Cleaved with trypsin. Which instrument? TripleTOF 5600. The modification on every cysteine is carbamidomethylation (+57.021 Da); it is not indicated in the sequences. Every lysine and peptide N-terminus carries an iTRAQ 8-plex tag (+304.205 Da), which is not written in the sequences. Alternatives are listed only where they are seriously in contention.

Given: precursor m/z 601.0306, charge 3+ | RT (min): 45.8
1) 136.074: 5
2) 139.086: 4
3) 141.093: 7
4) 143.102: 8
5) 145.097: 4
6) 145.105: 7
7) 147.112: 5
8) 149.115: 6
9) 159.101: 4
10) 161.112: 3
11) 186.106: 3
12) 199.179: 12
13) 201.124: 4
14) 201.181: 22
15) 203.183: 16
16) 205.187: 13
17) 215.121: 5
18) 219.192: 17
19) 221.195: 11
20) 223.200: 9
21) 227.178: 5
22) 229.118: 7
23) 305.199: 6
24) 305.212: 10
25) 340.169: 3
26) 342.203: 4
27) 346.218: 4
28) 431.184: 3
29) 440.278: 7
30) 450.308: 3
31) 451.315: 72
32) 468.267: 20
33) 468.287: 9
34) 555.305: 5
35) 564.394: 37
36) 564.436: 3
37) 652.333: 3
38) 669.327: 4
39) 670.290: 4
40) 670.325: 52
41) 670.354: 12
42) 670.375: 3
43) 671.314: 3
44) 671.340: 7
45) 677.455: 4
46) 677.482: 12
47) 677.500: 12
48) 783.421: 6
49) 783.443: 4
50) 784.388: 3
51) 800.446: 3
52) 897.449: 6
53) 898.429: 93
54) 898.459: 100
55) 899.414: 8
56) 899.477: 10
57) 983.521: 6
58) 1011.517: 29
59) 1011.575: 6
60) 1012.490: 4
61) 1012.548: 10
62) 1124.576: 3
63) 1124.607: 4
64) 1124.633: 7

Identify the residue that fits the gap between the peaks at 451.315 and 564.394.
The peaks are 113.079 apart, matching leucine or isoleucine (L/I) with residue mass 113.084.

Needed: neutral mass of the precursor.
Result 1800.070 Da; calc: (m/z − 1.00728) × 3.

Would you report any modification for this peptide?
Negative.

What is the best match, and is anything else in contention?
{"YSDIDIILLK": 0.99}

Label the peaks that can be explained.
y1 451.315
y2 564.394
y3 677.482
b1 468.267
b2 555.305
b3 670.325
b4 783.421
b5 898.459
b6 1011.517
b7 1124.607
b3-H2O 652.333
a1 440.278
int. DI 229.118
int. IDI 342.203
Y immonium 136.074
intact tag 305.212

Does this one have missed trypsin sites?
Zero.